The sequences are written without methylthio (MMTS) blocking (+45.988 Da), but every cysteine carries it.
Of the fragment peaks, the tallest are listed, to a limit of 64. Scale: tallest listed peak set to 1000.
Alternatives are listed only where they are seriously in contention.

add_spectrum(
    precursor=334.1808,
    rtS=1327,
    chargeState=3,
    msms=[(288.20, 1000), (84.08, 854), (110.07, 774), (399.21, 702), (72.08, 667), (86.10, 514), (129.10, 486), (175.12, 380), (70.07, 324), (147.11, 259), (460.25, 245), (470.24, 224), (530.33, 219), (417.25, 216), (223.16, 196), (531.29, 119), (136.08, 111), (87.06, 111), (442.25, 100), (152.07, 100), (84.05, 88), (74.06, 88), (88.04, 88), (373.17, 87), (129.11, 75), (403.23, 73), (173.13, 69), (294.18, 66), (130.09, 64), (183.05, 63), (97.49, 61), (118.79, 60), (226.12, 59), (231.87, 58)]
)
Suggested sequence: RQNAAGDIR, 99%
Mods: none
Formula: C39H69N17O14
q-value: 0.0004
Protein match: Protein OPY2 (OPY2, Q06810)
Organism: Saccharomyces cerevisiae
Annotated peaks:
175.12	y1+
288.20	y2+
403.23	y3+
460.25	y4+
531.29	y5+
399.21	b3+
470.24	b4+
129.11	a1+
84.05	imm Q-NH3
86.10	imm L/I
87.06	imm N
88.04	imm D

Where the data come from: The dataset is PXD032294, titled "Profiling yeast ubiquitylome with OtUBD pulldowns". Organism of origin: Saccharomyces cerevisiae. Experimental condition: material: whole cell lysate, affinity pulldown eluate; medium: YPD; time: mid-exponential phase. Digest: trypsin. The measurements were made on Q Exactive.